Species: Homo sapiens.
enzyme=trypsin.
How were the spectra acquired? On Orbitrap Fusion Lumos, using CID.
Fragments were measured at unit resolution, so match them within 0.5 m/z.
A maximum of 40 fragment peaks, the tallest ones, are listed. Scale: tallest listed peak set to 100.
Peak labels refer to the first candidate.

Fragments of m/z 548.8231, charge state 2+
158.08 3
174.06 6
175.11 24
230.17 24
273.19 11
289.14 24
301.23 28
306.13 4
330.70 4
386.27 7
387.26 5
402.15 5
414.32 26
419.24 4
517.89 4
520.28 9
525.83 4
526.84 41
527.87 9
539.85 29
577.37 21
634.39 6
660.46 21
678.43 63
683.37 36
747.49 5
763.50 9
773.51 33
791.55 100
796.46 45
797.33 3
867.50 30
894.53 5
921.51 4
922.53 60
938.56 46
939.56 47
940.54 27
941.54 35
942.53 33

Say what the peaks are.
y1: 175.11
y2: 306.13
y3: 419.24
y4: 520.28
y5: 683.37
y6: 796.46
b1: 301.23
b2: 414.32
b3: 577.37
b4: 678.43
b5: 791.55
b6: 922.53
y1-NH3: 158.08
y2-NH3: 289.14
y3-NH3: 402.15
b4-H2O: 660.46
b5-H2O: 773.51
a1: 273.19
a2: 386.27
a5: 763.50
a6: 894.53
precursor-H2O 2+: 539.85
y6 13C: 797.33

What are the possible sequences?
[+229.1629]-AIYTIMR (near certain, 99%)

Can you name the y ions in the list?
y1, y2, y3, y4, y5 and y6.

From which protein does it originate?
Unconventional myosin-Ig (MYO1G, B0I1T2), residues 735 to 741.

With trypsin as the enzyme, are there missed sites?
None.